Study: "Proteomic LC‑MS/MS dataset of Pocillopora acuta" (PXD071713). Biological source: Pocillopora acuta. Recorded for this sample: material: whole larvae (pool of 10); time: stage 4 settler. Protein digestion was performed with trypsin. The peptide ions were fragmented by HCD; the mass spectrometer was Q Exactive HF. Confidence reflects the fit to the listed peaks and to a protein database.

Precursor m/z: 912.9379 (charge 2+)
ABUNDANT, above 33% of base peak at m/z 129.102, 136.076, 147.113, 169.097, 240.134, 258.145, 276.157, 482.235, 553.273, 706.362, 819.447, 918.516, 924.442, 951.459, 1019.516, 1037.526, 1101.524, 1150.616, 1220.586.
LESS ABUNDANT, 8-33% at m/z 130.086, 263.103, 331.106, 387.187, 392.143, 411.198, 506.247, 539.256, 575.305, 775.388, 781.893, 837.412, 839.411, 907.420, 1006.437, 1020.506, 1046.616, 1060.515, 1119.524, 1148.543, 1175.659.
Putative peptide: FDEEEEKVLSLTEEK (99%)
Formula: C79H125N17O32 | Error: -3.5 ppm | Explained intensity: 48% | Measured neutral mass: 1823.861 Da | Stretches of unproven order: S10-L11, T12-E13
What each peak is:
- y1-H2O+, 129.102
- y6+, 706.362
- y7+, 819.447
- y1+, 147.113
- y2+, 276.157
- y2-H2O+, 258.145
- y8+, 918.516
- b9-H2O+, 1101.524
- y3-H2O+, 387.187
- b8+, 1006.437
- b2+, 263.103
- y4+, 506.247
- y10+, 1175.659
- y9+, 1046.616
- y1-NH3+, 130.086
- b3+, 392.143
- y13++, 781.893
- b9+, 1119.524
- y14++, 839.411